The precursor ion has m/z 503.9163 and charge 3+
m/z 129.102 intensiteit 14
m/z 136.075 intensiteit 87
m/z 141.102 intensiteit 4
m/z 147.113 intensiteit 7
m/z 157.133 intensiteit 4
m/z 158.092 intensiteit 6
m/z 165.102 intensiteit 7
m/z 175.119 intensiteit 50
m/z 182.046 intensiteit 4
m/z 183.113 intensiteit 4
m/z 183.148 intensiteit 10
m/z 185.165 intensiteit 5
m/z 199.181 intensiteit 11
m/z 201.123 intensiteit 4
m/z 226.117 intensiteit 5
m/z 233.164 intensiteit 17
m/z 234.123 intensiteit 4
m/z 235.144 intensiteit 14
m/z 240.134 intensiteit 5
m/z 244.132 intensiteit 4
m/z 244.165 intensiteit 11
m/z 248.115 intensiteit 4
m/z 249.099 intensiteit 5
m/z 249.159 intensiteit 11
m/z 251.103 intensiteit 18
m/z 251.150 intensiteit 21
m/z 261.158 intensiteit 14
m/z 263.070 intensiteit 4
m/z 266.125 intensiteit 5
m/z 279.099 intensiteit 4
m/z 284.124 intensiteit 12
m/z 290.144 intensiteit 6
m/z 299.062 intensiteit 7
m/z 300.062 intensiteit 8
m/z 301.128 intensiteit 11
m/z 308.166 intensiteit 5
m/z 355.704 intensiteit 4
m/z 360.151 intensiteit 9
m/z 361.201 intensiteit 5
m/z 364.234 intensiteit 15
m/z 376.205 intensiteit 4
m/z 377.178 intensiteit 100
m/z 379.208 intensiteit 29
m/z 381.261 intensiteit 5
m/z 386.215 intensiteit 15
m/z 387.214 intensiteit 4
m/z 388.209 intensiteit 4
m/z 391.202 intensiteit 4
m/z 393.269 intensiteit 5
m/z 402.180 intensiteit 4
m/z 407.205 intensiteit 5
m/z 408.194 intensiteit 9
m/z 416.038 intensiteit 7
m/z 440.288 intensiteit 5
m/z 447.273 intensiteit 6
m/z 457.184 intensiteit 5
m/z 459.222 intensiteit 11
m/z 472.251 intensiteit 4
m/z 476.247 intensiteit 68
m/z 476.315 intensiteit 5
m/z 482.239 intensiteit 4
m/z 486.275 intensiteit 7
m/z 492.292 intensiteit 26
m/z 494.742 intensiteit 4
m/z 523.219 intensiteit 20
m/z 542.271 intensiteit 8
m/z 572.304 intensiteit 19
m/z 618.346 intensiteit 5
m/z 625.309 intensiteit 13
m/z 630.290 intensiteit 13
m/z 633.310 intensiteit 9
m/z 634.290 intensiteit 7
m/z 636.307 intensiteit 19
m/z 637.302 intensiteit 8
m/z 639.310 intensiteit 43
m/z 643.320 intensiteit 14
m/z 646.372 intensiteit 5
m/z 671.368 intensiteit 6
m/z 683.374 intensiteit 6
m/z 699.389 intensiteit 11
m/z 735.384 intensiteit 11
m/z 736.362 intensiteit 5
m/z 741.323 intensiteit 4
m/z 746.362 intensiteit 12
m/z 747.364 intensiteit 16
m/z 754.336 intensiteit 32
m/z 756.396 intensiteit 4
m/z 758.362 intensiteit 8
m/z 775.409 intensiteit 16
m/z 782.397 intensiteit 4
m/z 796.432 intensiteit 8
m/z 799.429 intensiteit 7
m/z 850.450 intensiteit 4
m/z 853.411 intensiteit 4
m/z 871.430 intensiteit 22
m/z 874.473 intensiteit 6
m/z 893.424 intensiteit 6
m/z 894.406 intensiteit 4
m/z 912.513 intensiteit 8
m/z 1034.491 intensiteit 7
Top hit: LQHYTLDYVSDR - 95%
Molecular formula: C67H100N18O22 | Monoisotopic mass: 1508.7260 Da | Error: +0.7 ppm | Source protein: Proteasome activator BLM10 (BLM10, P43583) | Taxon: Saccharomyces cerevisiae | Measured neutral mass: 1508.727 Da | Residues the ladder does not order: L1-H3
Labelled peaks: 377.178 is y3 | 136.075 is immonium Y | 476.247 is y4 | 175.119 is y1 | 639.310 is y5 | 754.336 is y6 | 379.208 is b3 | 871.430 is b7 | 251.103 is internal DY-28 | 643.320 is b5 | 625.309 is b5-18 | 301.128 is internal HY | 459.222 is y4-17 | 360.151 is y3-17 | 542.271 is b4 | 1034.491 is b8 | 290.144 is y2 | 158.092 is y1-17 | 266.125 is internal QH | 361.201 is b3-18 | 402.180 is internal HYT | 756.396 is b6 | 853.411 is b7-18 | 279.099 is internal DY

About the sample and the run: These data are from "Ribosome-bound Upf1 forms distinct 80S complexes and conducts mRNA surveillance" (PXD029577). Sample from Saccharomyces cerevisiae. RNase I-digested lysates; anti-FLAG immunopurification of ribosomes; sucrose cushion pelleting; short SDS-PAGE, in-gel trypsin digestion; nanoLC C18 reversed-phase, 60 min gradient; data-dependent HCD MS/MS on Orbitrap Fusion Lumos or Q Exactive. Sample details: method: Orbitrap Fusion Lumos, C-terminal FLAG tag dataset. Peptides were produced with trypsin as the protease.